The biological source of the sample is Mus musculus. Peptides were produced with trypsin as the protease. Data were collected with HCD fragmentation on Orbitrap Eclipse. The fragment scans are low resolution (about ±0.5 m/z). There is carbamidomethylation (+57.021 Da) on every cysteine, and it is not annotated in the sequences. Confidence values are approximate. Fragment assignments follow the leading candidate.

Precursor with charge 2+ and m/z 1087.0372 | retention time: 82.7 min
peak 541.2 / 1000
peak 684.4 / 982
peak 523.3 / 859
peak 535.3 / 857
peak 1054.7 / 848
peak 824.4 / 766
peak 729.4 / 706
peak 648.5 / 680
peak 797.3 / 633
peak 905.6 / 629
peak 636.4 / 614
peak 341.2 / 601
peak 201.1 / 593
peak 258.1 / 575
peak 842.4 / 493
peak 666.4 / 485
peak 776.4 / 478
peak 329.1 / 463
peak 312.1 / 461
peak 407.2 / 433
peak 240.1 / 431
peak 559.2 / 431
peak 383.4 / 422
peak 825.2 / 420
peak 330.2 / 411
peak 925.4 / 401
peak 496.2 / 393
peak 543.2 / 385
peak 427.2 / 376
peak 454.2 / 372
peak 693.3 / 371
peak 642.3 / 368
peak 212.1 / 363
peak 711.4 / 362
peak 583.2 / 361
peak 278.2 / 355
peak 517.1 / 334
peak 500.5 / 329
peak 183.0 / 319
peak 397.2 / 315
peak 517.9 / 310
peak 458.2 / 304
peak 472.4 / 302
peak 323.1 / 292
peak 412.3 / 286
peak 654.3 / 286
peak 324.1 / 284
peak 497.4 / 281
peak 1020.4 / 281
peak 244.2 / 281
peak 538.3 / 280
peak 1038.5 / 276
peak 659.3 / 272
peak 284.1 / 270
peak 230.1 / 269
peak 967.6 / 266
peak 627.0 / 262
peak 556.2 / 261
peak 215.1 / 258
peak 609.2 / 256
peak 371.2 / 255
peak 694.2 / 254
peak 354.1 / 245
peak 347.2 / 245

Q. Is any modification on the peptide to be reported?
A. Nope.

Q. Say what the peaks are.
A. y2 at 278.2; y3 at 407.2; y4 at 535.3; y5 at 648.5; y6 at 776.4; y7 at 905.6; y8 at 1020.4; y11^2 at 666.4; b2 at 201.1; b4 at 458.2; b5 at 559.2; b7 at 729.4; b8 at 842.4; b3-H2O at 312.1; b5-H2O at 541.2; b6-H2O at 654.3; b7-H2O at 711.4; b8-H2O at 824.4; b8-H2O isotope at 825.2

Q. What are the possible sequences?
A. EAEQTLGLPITDEQIQEMK (confidence 99%)

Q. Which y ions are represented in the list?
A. y2, y3, y4, y5, y6, y7, y8 and y11.

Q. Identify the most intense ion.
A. That's b5-H2O at m/z 541.2, in other words the first 5 residues (EAEQT), charge 1+ after loss of water.

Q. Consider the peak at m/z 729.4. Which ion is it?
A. At m/z 729.4 the ion is b7, which denotes the first 7 residues (EAEQTLG), charge 1+.

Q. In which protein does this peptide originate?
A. Adenylosuccinate lyase (Adsl, P54822), residues 48 to 66.